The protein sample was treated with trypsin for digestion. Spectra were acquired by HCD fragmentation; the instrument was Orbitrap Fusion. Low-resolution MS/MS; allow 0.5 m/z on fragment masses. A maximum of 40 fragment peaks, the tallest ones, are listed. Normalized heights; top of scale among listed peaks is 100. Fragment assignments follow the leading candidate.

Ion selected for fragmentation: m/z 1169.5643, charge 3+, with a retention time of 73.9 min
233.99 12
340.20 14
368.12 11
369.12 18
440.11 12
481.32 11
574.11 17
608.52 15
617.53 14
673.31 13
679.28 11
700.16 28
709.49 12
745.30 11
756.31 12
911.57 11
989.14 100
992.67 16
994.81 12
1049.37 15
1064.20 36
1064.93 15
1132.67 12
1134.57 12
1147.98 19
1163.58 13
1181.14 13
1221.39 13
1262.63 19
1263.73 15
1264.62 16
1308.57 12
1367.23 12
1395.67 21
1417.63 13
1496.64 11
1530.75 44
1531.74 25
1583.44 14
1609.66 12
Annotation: {"y2 +SK": 233.99, "y6": 700.16, "y11": 1221.39, "y12 +S": 1308.57, "y13 +S": 1395.67, "y14 +T": 1496.64, "y15 +I": 1609.66, "y19^2+": 989.14, "b6": 574.11, "b7 +V": 673.31, "b11": 1132.67, "b12^2+ +T": 617.53, "b14^2+ +IA": 709.49, "b15 +I": 1530.75, "y10 or b23-H2O^2+": 1134.57, "b14 or y27^2+": 1417.63, "precursor-H2O^3+": 1163.58, "b15 M+1": 1531.74}
Interpretation: SGETQAVDKTDTIAIPNGVITSSSGYITN(deam)GYMSK
How sure: 0.80
Close rivals: another sequence or form (prob. 0.20)
Neutral mass: 3505.671 Da